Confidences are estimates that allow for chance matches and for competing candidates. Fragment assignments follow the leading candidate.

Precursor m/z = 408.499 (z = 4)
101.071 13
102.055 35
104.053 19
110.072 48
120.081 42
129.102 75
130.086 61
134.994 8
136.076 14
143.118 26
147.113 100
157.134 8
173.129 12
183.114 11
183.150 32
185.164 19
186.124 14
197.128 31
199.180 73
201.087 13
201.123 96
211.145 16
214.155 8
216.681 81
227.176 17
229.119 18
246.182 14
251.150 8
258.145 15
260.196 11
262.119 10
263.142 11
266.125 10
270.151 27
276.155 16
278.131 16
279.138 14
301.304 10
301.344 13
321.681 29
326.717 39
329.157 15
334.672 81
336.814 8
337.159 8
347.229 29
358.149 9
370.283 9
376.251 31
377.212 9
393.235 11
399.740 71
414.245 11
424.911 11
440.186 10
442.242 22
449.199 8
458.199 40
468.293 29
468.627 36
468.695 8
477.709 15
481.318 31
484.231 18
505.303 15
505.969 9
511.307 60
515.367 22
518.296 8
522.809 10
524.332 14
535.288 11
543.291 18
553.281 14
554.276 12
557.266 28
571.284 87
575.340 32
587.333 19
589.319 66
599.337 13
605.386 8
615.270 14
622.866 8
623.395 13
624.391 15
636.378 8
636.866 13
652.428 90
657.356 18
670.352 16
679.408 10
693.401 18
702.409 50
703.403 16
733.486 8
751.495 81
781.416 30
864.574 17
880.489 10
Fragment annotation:
  147.113 y1
  201.123 a2
  652.428 y5
  751.495 y6
  129.102 y1-H2O
  130.086 y1-NH3
  511.307 y13^3
  110.072 imm. H
  458.199 internal EGRD
  326.717 y5^2
  468.627 y12^3 isotope
  102.055 imm. E
  481.318 y8^2
  376.251 y6^2
  468.293 y12^3
  557.266 b5
  442.242 b4
  515.367 y4
  229.119 b2
  864.574 y7
  670.352 b6
  329.157 internal GRD
  258.145 a3
  279.138 b5^2
  636.866 b11^2
  424.911 b11^3
  414.245 a4
  260.196 y2
  393.235 internal VHR
  880.489 b8
What it could be:
  VEGRDIPIVHRVIK (prob. 0.99)
PTMs: none
Formula: C73H127N23O19
Bond coverage: 12 of 13
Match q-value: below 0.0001
Protein: Signal peptidase complex catalytic subunit SEC11C (Sec11c, Q9D8V7)
Residues: 99-112
Neutral mass: 1629.967 Da
Order taken from the database: G3-R4

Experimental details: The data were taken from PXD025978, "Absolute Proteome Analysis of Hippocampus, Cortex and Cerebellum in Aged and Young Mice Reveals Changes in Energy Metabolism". The sample was taken from Mus musculus. Brain regions lysed in SDS; MED FASP digestion with LysC then trypsin without cysteine alkylation; LC-MS/MS on Q Exactive HF; MaxQuant analysis with total protein approach quantification. Recorded for this sample: strain: C57BL/10J; extract: SDS lysate, MED FASP LysC and trypsin digest. Digestion: trypsin. Measured on Q Exactive HF (HCD).